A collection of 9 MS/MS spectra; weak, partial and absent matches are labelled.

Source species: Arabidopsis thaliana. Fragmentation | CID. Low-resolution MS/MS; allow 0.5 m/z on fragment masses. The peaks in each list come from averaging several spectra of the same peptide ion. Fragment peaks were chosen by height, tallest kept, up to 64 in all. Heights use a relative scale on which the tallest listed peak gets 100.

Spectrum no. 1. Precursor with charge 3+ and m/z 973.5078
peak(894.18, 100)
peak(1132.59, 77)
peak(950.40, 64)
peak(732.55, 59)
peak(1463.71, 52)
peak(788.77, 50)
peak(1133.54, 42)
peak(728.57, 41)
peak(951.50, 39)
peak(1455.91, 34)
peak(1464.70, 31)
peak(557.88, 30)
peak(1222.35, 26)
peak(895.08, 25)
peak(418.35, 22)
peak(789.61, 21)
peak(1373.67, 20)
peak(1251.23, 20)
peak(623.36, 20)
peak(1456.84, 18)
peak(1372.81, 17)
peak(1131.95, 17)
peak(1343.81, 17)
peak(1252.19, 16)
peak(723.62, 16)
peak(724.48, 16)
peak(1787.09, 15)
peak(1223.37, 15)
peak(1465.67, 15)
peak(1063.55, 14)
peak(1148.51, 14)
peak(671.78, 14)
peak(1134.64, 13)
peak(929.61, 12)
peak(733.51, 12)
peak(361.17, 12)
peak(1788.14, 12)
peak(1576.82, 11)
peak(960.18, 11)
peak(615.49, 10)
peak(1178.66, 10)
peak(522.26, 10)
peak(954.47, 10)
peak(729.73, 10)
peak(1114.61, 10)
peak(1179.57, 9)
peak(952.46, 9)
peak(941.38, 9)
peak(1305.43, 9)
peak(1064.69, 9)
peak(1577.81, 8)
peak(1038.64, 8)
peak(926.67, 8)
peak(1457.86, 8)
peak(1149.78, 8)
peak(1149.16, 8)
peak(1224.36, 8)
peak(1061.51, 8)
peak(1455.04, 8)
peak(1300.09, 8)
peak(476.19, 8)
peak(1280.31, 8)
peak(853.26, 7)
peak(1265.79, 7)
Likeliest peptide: [+304.2054]-LPTDTQTAPILPTSDLPTEFDWR (confidence 0.99)
Source protein: Probable cysteine protease RD19C (RD19C, Q9SUL1)
Protein positions: 125-147
Fragment assignments:
ion	m/z
y(2)	361.17
b(1)	418.35
y(3)	476.19
b(9)++	615.49
y(4)	623.36
y(12)-H2O++	723.62
b(11)++	728.57
y(12)++	732.55
y(13)++	788.77
y(6)	853.26
y(15)++	894.18
y(16)++	929.61
y(7)	950.40
y(7) iso1	951.50
b(7)	1061.51
y(8)	1063.55
y(8) iso1	1064.69
b(8)-H2O	1114.61
b(8)	1132.59
b(8) iso1	1133.54
b(19)++	1148.51
y(9)	1178.66
y(9) iso1	1179.57
b(20)++	1222.35
y(22)++	1251.23
y(10)	1265.79
b(22)++	1372.81
b(11)	1455.91
b(11) iso1	1456.84
y(12)	1463.71
y(12) iso1	1464.70
y(13)	1576.82
y(13) iso1	1577.81

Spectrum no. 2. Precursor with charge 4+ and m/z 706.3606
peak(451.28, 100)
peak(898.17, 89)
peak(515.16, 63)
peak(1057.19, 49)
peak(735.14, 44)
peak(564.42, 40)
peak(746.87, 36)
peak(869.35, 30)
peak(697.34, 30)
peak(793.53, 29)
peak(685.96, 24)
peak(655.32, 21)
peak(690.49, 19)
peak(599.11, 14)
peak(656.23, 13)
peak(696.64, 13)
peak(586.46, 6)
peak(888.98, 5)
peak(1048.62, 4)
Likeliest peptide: [+304.2054]-QDEDPRPPDNPDNPYGFLK[+304.2054] (confidence 0.90)
Source protein: Photosynthetic NDH subunit of subcomplex B 1, chloroplastic (PNSB1, Q9S9N6)
Protein positions: 77-95
Fragment assignments:
ion	m/z
y(1)	451.28
y(6)++	515.16
y(2)	564.42
y(10)++ or b(10)++	735.14
b(13)-H2O++	888.98
b(13)++	898.17

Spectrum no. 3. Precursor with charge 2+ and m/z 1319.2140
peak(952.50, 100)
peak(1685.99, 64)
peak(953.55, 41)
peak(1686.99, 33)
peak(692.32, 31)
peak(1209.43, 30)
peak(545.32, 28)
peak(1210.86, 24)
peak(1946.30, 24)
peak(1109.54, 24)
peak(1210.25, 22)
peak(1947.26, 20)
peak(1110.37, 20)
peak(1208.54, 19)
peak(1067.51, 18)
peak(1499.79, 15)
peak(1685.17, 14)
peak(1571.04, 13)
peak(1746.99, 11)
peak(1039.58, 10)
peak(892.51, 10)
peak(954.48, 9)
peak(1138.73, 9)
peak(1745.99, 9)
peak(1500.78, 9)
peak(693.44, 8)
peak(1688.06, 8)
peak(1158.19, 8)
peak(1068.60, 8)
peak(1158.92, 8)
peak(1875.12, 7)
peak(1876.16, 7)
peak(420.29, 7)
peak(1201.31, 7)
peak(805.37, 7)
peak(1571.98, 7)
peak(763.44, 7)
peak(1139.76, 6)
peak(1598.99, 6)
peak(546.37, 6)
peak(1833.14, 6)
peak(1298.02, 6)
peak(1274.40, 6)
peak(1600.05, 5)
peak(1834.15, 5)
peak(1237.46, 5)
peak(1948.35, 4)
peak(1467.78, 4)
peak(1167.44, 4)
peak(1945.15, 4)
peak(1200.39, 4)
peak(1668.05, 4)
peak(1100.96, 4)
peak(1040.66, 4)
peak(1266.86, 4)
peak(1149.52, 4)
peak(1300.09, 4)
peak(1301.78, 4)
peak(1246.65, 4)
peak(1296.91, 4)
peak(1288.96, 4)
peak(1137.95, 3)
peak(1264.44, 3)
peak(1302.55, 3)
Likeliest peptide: [+304.2054]-DLTEEFVK[+304.2054]DFIFPC[+57.0215]LR (confidence 0.99)
Source protein: Argininosuccinate synthase, chloroplastic (At4g24830, Q9SZX3)
Protein positions: 157-172
Fragment assignments:
ion	m/z
b(1)	420.29
y(4)	545.32
y(4) iso1	546.37
y(5)	692.32
y(5) iso1	693.44
b(4)	763.44
y(6)	805.37
b(5)	892.51
y(7)	952.50
y(7) iso1	953.55
b(6)	1039.58
b(6) iso1	1040.66
y(8)	1067.51
y(8) iso1	1068.60
y(15)++	1109.54
b(7)	1138.73
b(7) iso1	1139.76
y(9)	1499.79
y(9) iso1	1500.78
b(8)	1571.04
b(8) iso1	1571.98
y(10)	1598.99
y(10) iso1	1600.05
b(9)-H2O	1668.05
b(9)	1685.99
b(9) iso1	1686.99
y(11)	1745.99
y(11) iso1	1746.99
b(10)	1833.14
b(10) iso1	1834.15
y(12)	1875.12
y(12) iso1	1876.16
b(11)	1946.30
b(11) iso1	1947.26

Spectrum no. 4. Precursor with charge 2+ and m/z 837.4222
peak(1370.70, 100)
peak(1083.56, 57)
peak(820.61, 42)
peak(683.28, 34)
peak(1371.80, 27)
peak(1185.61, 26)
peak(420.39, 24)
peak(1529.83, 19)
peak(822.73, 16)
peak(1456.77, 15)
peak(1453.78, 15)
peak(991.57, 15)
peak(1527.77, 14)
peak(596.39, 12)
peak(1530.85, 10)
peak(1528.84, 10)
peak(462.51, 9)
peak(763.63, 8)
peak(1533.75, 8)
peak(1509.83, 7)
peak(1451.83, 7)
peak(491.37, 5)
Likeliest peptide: [+304.2054]-NATWTLSNFC[+57.0215]R (confidence 0.90)
Fragment assignments:
ion	m/z
a(2)	462.51
y(4)	596.39
y(5)	683.28
b(6)	991.57
y(8)	1083.56

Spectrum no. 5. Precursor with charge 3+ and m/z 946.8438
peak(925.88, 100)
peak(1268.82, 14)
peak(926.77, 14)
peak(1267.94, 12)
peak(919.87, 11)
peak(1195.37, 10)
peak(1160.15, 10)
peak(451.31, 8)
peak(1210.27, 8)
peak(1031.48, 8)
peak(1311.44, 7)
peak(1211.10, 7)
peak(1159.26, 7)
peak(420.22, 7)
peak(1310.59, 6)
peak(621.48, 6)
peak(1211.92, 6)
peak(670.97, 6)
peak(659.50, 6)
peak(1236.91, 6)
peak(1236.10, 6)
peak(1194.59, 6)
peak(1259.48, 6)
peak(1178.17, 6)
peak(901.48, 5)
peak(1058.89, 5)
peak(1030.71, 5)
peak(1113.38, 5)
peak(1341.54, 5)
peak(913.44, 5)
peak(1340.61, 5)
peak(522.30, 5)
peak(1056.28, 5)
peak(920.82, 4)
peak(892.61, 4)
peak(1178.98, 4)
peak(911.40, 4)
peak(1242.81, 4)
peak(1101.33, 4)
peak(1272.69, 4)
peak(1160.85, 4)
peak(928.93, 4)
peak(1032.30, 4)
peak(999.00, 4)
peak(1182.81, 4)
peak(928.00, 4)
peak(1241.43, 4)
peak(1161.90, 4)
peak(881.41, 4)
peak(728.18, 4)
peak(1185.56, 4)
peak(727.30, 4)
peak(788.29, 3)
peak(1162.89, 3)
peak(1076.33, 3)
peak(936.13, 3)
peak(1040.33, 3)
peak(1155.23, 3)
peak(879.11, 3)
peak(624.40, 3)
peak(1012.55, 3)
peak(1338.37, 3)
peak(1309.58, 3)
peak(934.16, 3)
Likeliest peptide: [+304.2054]-DGFVM[+15.9949]GEGAGVLLLEELEHAK[+304.2054] (confidence 0.99)
Source protein: 3-oxoacyl-[acyl-carrier-protein] synthase II, chloroplastic (KAS2, Q9C9P4)
Protein positions: 356-376
Fragment assignments:
ion	m/z
b(1)	420.22
y(1)	451.31
y(2)	522.30
b(3)	624.40
y(3)	659.50
y(5)	901.48
y(6)-H2O	1012.55
y(6)	1030.71
b(19)++	1159.26
b(20)++	1194.59
y(20)++	1210.27
y(8)	1272.69
b(11)	1340.61

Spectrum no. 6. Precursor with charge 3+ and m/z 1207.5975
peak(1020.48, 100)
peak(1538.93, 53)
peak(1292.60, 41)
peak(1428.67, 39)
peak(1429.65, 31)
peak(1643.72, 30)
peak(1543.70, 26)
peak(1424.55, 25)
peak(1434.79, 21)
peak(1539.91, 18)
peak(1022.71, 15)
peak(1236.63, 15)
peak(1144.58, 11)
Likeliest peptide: [+304.2054]-QIVEAC[+57.0215]ENWGIFQVVDHGVDTNLVADMTR (confidence 0.60)
Fragment assignments:
ion	m/z
y(9)	1020.48
b(20)-H2O++ or b(20)-NH3++	1292.60
y(25)++	1424.55
y(13)	1428.67
y(13) iso1	1429.65
b(9)	1434.79
y(14)	1543.70

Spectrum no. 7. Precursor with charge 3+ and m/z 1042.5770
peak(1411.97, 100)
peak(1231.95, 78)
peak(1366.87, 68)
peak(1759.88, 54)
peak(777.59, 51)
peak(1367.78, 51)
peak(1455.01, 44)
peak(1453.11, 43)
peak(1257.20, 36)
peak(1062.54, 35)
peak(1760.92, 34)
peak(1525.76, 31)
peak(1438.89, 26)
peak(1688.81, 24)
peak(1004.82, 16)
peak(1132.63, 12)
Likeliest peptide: [+304.2054]-DMIEAISFSNLYAPEHLIINVK[+304.2054] (confidence 0.60)
Fragment assignments:
ion	m/z
y(4)	777.59
y(19)++ or b(19)++	1231.95
y(9)	1366.87
y(9) iso1	1367.78
b(11)	1525.76
b(12)	1688.81
b(13)	1759.88
b(13) iso1	1760.92

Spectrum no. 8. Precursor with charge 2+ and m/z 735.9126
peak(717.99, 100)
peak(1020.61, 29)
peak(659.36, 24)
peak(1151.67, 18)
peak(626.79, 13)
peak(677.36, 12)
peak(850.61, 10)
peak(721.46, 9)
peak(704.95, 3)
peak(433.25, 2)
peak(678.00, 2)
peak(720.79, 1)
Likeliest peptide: [+304.2054]-FGIVEGLMTTV (confidence 0.90)
Fragment assignments:
ion	m/z
y(4)-H2O	433.25
b(4)	721.46
b(5)	850.61
b(7)	1020.61
b(8)	1151.67

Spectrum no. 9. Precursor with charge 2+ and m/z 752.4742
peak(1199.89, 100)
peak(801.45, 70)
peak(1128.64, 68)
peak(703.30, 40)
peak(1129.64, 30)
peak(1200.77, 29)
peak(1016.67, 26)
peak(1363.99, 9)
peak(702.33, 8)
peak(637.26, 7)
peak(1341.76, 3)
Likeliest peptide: [+304.2054]-AIVDSIVTIIR (confidence 0.60)
Fragment assignments:
ion	m/z
b(4)	703.30
y(7)	801.45
y(10)	1128.64
y(10) iso1	1129.64